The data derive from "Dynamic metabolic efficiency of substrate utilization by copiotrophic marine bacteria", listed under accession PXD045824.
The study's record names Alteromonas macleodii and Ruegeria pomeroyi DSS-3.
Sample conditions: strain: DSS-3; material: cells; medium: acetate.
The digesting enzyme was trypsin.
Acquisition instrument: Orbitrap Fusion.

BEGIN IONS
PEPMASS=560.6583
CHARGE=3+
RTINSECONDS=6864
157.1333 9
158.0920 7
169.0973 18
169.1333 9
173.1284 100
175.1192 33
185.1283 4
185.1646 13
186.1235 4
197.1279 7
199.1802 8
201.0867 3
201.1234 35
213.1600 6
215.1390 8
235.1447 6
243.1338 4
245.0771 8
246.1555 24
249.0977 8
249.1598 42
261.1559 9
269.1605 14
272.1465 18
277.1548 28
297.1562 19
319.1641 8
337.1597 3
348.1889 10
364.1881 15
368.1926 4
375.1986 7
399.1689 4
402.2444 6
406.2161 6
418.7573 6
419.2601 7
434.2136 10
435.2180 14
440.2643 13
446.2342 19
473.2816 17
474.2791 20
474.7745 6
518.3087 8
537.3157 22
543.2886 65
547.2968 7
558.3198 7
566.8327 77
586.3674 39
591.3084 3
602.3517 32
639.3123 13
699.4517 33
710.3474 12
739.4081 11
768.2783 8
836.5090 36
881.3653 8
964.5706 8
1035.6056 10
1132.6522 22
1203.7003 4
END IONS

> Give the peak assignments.
y1 (175.1192), y3 (402.2444), y4 (473.2816), y5 (586.3674), y6 (699.4517), y7 (836.5090), y7^2 (418.7573), y8 (964.5706), y9 (1035.6056), y9^2 (518.3087), y10 (1132.6522), y10^2 (566.8327), y11 (1203.7003), y11^2 (602.3517), b2 (201.1234), b3 (364.1881), y1-NH3 (158.0920), y8-NH3^2 (474.2791), y10-NH3^2 (558.3198), a2 (173.1284), internal-LA-CO (157.1333), internal-AP (169.0973), internal-LA (185.1283), internal-LY-CO (249.1598), internal-LY (277.1548), internal-PAQ (297.1562), internal-AQH (337.1597), internal-YLA (348.1889), internal-APAQ (368.1926), internal-PAQH (434.2136), internal-PAQHI (547.2968)

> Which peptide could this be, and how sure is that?
#1 SLYLAPAQHILANLR, 99%